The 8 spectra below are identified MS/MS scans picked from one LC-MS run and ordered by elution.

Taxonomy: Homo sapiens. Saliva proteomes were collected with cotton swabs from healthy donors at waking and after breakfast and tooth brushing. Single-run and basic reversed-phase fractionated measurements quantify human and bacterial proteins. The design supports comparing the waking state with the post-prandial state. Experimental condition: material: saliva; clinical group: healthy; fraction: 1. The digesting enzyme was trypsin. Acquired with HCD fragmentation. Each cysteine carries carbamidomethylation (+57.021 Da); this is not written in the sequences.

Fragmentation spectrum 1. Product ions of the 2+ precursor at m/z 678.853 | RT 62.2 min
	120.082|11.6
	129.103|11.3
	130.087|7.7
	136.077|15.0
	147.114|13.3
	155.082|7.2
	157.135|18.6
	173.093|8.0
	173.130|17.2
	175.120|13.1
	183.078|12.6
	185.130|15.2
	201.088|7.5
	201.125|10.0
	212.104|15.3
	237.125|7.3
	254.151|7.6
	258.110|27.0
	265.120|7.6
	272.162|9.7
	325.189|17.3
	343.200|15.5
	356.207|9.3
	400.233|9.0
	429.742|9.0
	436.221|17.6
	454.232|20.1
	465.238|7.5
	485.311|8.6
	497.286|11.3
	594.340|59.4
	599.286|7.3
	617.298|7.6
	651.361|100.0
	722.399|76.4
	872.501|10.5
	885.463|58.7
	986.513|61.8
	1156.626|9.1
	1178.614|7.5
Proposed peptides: {"Q[Deamidated]AGLTYAGPPPAGR": "99%"}
Modifications: deamidation on Q1 | Formula: C60H93N17O19 | Organism: Homo sapiens
Fragment ions: 651.361 = y7, 722.399 = y8, 986.513 = y10, 594.340 = y6, 885.463 = y9, 258.110 = b3, 454.232 = b5-H2O, 343.200 = int(AGLT), 136.077 = immonium Y, 175.120 = y1, 183.078 = b2-H2O, 497.286 = y5, 272.162 = int(GLT), 1156.626 = y12, 400.233 = y4, 173.093 = a2, 617.298 = b6-H2O, 254.151 = int(GLT-H2O), 265.120 = int(TY), 201.088 = b2, 237.125 = int(TY-CO), 155.082 = int(GP)

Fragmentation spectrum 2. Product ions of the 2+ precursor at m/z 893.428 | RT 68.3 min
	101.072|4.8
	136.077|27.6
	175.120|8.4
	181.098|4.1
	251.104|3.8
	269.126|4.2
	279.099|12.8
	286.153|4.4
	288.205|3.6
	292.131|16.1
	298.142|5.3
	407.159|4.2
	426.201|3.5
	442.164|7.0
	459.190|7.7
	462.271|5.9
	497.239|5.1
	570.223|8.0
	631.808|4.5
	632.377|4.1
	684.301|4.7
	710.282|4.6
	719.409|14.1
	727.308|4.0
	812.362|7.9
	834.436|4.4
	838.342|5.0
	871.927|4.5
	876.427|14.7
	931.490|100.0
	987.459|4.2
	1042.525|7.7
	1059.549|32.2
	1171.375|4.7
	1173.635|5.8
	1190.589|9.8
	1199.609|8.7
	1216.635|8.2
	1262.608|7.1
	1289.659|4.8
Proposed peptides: {"YDYQR[Deamidated]QPDSGISSIR": "99%"}
Modifications: citrullination on R5 | Formula: C76H116N22O28 | Organism: Homo sapiens
Fragment ions: 931.490 = y9, 1059.549 = y10, 136.077 = immonium Y, 292.131 = int(YQ), 719.409 = y7, 279.099 = b2, 1199.609 = y11-NH3, 175.120 = y1, 1216.635 = y11, 570.223 = b4, 1042.525 = y10-NH3, 442.164 = b3, 462.271 = y4, 838.342 = b6-NH3, 101.072 = immonium Q, 710.282 = b5-NH3, 286.153 = int(QR[Deamidated]), 834.436 = y8, 407.159 = int(DYQ), 632.377 = y6, 727.308 = b5, 251.104 = a2, 288.205 = y2

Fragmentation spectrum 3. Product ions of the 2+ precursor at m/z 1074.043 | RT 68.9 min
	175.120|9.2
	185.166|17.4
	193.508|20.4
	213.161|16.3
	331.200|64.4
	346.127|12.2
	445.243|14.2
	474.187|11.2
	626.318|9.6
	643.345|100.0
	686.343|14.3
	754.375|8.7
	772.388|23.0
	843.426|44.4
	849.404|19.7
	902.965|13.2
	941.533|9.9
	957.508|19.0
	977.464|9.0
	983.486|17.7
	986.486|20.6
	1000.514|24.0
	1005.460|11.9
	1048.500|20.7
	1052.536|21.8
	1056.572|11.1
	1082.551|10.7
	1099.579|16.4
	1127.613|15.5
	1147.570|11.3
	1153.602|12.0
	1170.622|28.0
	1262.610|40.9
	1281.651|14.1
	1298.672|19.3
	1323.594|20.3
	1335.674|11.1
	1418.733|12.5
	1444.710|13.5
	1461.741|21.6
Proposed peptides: {"VLTDEQYQAVR[Deamidated]AEPTNPSK": "99%"}
Modifications: citrullination on R11 | Formula: C92H147N25O34 | Organism: Homo sapiens
Fragment ions: 643.345 = y6, 331.200 = y3, 843.426 = y8, 1170.622 = y11, 1000.514 = y9, 772.388 = y7, 1461.741 = y13, 1048.500 = b9, 849.404 = b7, 1298.672 = y12, 983.486 = y9-NH3, 185.166 = a2, 1099.579 = y10, 213.161 = b2, 686.343 = b6, 445.243 = y4, 1281.651 = y12-NH3, 1444.710 = y13-NH3, 346.127 = int(TDE), 1153.602 = y11-NH3, 1147.570 = b10, 474.187 = int(TDEQ), 1082.551 = y10-NH3, 626.318 = y6-NH3, 977.464 = b8, 754.375 = y7-H2O

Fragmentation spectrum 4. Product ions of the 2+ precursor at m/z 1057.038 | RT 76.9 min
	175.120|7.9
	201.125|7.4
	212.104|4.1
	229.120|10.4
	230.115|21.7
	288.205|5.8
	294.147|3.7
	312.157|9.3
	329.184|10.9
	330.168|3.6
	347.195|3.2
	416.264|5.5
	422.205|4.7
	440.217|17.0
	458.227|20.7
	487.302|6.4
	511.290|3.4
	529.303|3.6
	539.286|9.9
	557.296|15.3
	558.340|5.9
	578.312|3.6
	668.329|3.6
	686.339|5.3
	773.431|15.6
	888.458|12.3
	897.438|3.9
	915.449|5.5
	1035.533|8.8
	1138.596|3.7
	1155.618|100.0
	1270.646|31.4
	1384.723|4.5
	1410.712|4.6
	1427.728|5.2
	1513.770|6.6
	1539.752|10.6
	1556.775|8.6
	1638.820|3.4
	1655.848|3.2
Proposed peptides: {"EVTQVER[Deamidated]DPGLDSQAAQLR": "99%"}
Modifications: citrullination on R7 | Formula: C87H145N27O34 | Organism: Homo sapiens
Fragment ions: 1155.618 = y11, 1270.646 = y12, 230.115 = int(TQ), 458.227 = b4, 440.217 = b4-H2O, 773.431 = y7, 557.296 = b5, 888.458 = y8, 329.184 = int(VTQ), 1539.752 = y14-NH3, 229.120 = b2, 539.286 = b5-H2O, 312.157 = b3-H2O, 1556.775 = y14, 175.120 = y1, 201.125 = a2, 487.302 = y4, 558.340 = y5, 288.205 = y2, 416.264 = y3, 686.339 = b6, 1427.728 = y13, 1410.712 = y13-NH3, 212.104 = int(TQ-H2O), 1138.596 = y11-NH3, 578.312 = y11^2+, 330.168 = b3, 668.329 = b6-H2O, 529.303 = a5, 1638.820 = y15-NH3, 1655.848 = y15

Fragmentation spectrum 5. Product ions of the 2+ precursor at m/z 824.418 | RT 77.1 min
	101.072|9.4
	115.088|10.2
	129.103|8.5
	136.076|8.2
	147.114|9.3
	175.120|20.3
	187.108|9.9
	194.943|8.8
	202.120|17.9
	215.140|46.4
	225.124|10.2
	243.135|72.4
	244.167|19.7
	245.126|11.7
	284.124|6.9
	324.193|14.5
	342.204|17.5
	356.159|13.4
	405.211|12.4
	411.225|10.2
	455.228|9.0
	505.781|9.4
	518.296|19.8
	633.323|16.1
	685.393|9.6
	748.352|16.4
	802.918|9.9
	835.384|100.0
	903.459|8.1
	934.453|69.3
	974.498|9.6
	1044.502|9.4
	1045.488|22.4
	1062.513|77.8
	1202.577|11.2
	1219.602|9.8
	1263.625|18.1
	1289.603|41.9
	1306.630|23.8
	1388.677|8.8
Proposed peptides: {"ELVSR[Deamidated]QVSDDLTER": "99%"}
Modifications: citrullination on R5 | Formula: C67H114N20O28 | Organism: Homo sapiens
Fragment ions: 835.384 = y7, 1062.513 = y9, 243.135 = b2, 934.453 = y8, 215.140 = a2, 1289.603 = y11-NH3, 1306.630 = y11, 1045.488 = y9-NH3, 175.120 = y1, 518.296 = y4, 342.204 = b3, 748.352 = y6, 633.323 = y5, 324.193 = b3-H2O, 405.211 = y3, 245.126 = int(SR[Deamidated]), 1202.577 = y10-NH3, 225.124 = b2-H2O, 411.225 = b4-H2O, 187.108 = int(VS), 1219.602 = y10, 101.072 = immonium Q, 1044.502 = y9-H2O, 1388.677 = y12-NH3

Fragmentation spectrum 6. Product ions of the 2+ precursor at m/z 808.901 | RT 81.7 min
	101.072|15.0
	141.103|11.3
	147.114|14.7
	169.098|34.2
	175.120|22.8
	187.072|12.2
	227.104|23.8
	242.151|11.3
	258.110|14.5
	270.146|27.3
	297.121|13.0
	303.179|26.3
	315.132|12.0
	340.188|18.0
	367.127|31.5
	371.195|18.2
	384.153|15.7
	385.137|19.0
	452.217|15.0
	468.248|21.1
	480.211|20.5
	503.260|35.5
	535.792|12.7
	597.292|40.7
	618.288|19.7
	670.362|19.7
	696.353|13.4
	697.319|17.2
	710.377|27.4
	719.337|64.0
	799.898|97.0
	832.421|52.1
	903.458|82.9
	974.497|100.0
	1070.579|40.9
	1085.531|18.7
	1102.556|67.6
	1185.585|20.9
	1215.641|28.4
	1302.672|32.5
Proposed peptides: {"QN[Deamidated]ASLQAAITDAEQR": "90%", "Q[Deamidated]NASLQAAITDAEQR": "10%"}
Modifications: deamidation on N2 | Formula: C65H109N21O27 | Organism: Homo sapiens
Fragment ions, assuming the first: 974.497 = y9, 799.898 = precursor-H2O^2+, 903.458 = y8, 1102.556 = y10, 719.337 = y6, 832.421 = y7, 503.260 = y4, 1302.672 = y12, 1215.641 = y11, 303.179 = y2, 175.120 = y1, 1185.585 = b12, 618.288 = y5, 385.137 = b4-NH3, 1085.531 = y10-NH3, 697.319 = b7-NH3, 384.153 = b4-H2O, 101.072 = a1, 258.110 = int(EQ), 297.121 = b3-H2O, 187.072 = int(N[Deamidated]A), 315.132 = b3, 242.151 = int(LQ)

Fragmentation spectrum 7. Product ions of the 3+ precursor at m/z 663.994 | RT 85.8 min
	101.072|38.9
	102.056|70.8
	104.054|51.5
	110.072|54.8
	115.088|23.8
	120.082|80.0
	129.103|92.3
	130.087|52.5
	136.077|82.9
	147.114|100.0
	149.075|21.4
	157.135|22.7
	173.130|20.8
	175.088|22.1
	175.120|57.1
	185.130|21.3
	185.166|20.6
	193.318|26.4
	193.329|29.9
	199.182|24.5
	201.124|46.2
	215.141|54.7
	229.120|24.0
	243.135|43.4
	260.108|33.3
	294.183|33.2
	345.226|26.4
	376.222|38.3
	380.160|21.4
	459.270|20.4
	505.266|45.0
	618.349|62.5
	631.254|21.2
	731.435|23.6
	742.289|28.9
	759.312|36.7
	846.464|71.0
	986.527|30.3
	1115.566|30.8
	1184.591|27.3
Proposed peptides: {"MQANADQVER[Deamidated]DILETQK": "99%"}
Modifications: citrullination on R10 | Formula: C81H136N24O32S | Organism: Homo sapiens
Fragment ions: 147.114 = y1, 129.103 = y1-H2O, 846.464 = y7, 102.056 = immonium E, 618.349 = y5, 130.087 = y1-NH3, 104.054 = immonium M, 505.266 = y4, 101.072 = immonium Q, 376.222 = y3, 759.312 = b7, 260.108 = b2, 1115.566 = y9-NH3, 986.527 = y8-NH3, 742.289 = b7-NH3, 731.435 = y6, 631.254 = b6

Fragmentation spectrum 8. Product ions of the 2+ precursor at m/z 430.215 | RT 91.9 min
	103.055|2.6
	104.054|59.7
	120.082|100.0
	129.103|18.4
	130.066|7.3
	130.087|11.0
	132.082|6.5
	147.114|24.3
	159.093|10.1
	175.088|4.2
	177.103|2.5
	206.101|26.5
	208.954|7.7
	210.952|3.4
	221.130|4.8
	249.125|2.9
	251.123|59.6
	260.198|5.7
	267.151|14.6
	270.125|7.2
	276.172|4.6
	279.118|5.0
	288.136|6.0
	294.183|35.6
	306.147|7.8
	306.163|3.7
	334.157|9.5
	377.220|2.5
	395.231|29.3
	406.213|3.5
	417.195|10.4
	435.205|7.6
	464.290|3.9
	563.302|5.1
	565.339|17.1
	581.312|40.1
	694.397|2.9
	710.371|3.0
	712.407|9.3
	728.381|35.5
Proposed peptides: {"MFWTFK": "99%"}
Modifications: none | Formula: C44H58N8O8S | Organism: Homo sapiens
Fragment ions: 120.082 = immonium F, 104.054 = immonium M, 251.123 = a2, 581.312 = y4, 294.183 = y2, 728.381 = y5, 395.231 = y3, 147.114 = y1, 129.103 = y1-H2O, 130.087 = y1-NH3, 417.195 = int(FWT-H2O), 159.093 = immonium W, 334.157 = int(FW), 435.205 = int(FWT), 270.125 = int(WT-H2O), 288.136 = int(WT), 563.302 = y4-H2O, 279.118 = b2, 221.130 = int(TF-CO), 276.172 = y2-H2O, 306.163 = int(FW-CO), 710.371 = y5-H2O, 249.125 = int(TF), 377.220 = y3-H2O